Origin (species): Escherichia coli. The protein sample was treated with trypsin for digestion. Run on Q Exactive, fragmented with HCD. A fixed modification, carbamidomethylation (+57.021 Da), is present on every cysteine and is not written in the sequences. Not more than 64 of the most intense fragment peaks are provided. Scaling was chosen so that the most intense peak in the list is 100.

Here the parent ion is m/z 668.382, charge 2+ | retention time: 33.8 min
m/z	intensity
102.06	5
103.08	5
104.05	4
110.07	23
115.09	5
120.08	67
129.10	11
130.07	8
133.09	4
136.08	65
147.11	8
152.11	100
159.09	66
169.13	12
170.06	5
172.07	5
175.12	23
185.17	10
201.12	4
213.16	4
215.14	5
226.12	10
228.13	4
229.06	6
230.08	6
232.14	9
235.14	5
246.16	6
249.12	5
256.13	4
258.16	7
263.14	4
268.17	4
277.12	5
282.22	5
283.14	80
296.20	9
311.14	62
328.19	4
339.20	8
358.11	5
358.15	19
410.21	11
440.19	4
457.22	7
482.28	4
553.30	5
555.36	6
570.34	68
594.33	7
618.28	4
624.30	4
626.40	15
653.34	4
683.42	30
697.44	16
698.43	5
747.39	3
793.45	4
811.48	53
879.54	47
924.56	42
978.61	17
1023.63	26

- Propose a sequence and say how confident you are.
  GNWVK[+68.0262]IPQIGR 0.99

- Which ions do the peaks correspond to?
  175.12 [y1], 232.14 [y2], 570.34 [y5], 683.42 [y6], 879.54 [y7], 978.61 [y8], 172.07 [b2], 358.15 [b3], 457.22 [b4], 653.34 [b5], 440.19 [b4-NH3], 339.20 [internal-IPQ], 482.28 [internal-WVK[+68.0262]], 159.09 [immonium W]